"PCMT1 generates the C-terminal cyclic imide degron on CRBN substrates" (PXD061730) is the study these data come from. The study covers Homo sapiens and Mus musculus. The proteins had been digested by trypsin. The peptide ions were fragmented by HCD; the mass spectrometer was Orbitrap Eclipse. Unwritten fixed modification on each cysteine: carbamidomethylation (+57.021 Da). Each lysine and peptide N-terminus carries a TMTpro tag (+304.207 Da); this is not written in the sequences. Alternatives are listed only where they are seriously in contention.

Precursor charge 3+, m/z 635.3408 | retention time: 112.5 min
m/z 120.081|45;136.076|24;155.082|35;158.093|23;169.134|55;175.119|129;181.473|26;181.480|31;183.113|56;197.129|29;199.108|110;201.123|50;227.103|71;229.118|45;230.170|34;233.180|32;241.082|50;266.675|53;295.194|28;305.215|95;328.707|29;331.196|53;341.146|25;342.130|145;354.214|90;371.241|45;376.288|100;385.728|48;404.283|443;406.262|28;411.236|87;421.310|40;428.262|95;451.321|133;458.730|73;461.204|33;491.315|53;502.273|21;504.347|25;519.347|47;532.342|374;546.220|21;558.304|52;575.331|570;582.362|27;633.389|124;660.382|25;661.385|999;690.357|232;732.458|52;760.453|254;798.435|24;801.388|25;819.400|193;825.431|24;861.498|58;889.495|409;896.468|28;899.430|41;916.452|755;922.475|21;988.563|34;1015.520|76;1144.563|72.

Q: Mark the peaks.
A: 175.12 y1+ +R, 371.24 y3+ +PV, 428.26 y4+ +G, 575.33 y5+ +F, 690.36 y6+ +D, 819.40 y7+ +E, 916.45 y8+ +P, 458.73 y8++, 1015.52 y9+ +V, 1144.56 y10+ +E, 404.28 b1+ +V, 532.34 b2+ +Q, 661.39 b3+ +E, 760.45 b4+ +V, 889.50 b5+ +E, 988.56 b6+ +V, 158.09 y1-NH3+, 354.21 y3-NH3+, 411.24 y4-NH3+, 558.30 y5-NH3+, 801.39 y7-H2O+, 899.43 y8-NH3+, 376.29 a1+, 504.35 a2+, 633.39 a3+, 732.46 a4+, 861.50 a5+, 155.08 GP internal, 169.13 VP-CO internal, 197.13 VP internal, 199.11 PE-CO internal, 201.12 EV-CO internal, 227.10 PE internal, 229.12 EV internal, 342.13 PED internal, 546.22 PEDFG internal, 120.08 immonium F, 305.22 intact tag

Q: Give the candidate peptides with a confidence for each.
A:
1. VQEVEVPEDFGPVR - very high, 99%

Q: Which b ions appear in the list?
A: b1, b2, b3, b4, b5 and b6.

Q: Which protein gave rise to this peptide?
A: Echinoderm microtubule-associated protein-like 2 (Eml2, Q7TNG5, Mus musculus), residues 328 to 341.

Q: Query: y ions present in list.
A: y1, y3, y4, y5, y6, y7, y8, y9 and y10.

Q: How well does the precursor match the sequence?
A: The m/z calculates to 635.3410, so the error is -0.3 ppm.